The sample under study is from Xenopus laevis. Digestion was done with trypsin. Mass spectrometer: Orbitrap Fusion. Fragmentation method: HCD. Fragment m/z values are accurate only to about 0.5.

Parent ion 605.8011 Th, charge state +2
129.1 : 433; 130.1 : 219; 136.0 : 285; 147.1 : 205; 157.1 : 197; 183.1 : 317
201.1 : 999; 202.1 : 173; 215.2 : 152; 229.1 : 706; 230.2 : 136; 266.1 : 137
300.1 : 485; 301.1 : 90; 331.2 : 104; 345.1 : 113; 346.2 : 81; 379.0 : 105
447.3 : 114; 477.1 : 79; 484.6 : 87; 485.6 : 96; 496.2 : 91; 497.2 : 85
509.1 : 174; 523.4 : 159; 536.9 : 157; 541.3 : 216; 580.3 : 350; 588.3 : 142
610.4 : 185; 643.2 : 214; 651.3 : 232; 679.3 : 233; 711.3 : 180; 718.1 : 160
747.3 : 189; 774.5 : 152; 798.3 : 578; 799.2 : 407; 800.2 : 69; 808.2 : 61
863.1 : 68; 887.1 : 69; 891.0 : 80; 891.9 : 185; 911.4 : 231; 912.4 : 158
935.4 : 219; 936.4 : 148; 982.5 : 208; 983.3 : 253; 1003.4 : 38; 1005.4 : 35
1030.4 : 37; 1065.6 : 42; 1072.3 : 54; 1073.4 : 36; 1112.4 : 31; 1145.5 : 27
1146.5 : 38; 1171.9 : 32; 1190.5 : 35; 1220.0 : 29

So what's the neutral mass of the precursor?
Neutral mass = 2 × (m/z − 1.00728) = 1209.588 Da.

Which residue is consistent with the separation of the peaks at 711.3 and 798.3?
The spacing comes out at 87.0. That corresponds to serine (S), residue mass 87.0.

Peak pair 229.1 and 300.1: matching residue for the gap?
The spacing of 71.0 matches alanine (A), whose residue mass is 71.0.

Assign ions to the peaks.
y(1)-H2O at 129.1, y(1) at 147.1, a(2) at 201.1, b(2) at 229.1, b(3) at 300.1, y(8)-H2O^2 at 447.3, y(4) at 509.1, y(6) at 711.3, y(7) at 798.3, y(8) at 911.4, y(8) M+1 at 912.4, b(9) at 936.4, y(9) at 982.5

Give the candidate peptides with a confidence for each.
DIALSSDSFQK, probability 0.99

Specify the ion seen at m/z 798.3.
m/z 798.3 is assigned as y(7), that is, the last 7 residues (SSDSFQK), charge 1+.

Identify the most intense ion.
The annotation at m/z 201.1 is a(2), which stands for the first 2 residues (DI), charge 1+, minus CO.

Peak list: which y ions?
y1, y4, y6, y7, y8 and y9.